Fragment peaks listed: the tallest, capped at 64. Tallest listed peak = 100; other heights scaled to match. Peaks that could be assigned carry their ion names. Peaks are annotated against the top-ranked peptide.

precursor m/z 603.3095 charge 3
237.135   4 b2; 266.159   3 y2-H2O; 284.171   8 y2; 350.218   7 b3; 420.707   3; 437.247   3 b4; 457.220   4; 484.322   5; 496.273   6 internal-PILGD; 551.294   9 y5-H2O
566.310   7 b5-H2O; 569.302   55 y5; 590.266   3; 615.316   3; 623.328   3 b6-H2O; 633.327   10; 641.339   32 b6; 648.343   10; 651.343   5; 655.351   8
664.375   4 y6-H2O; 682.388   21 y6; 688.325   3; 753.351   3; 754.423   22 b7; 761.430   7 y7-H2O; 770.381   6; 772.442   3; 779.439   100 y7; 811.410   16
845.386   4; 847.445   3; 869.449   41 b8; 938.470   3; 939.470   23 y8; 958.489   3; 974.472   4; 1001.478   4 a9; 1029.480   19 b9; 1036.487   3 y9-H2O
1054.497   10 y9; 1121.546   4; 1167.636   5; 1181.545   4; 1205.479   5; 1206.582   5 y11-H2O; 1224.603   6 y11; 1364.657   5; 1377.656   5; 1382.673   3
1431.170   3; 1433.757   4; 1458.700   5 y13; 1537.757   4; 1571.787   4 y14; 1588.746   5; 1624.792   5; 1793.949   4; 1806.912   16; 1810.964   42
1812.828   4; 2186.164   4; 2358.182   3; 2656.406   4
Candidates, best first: {"VHLSFGLDC[+57.0215]PILGDHK": "99%"}
Modified residues: carbamidomethylation on C9
Formula: C81H126N22O23S
Calculated mass: 1806.9087 Da
Precursor error: -1.1 ppm
Share of listed intensity explained: 64%
Cleavages seen: 11 of 15
From protein: Pseudouridylate synthase RPUSD4, mitochondrial (Rpusd4, Q9CWX4)
Organism: Mus musculus

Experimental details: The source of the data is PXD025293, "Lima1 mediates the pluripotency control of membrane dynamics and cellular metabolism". The sample under study is from Mus musculus. Recorded for this sample: treatment: proximity-dependent biotinylation of Lima1 interactors; extract: anti-biotin antibody enrichment of biotinylated peptides. The proteins had been digested by trypsin. Acquired on timsTOF Pro. Where isotope peaks gave a fragment's charge, it was converted to its singly charged m/z.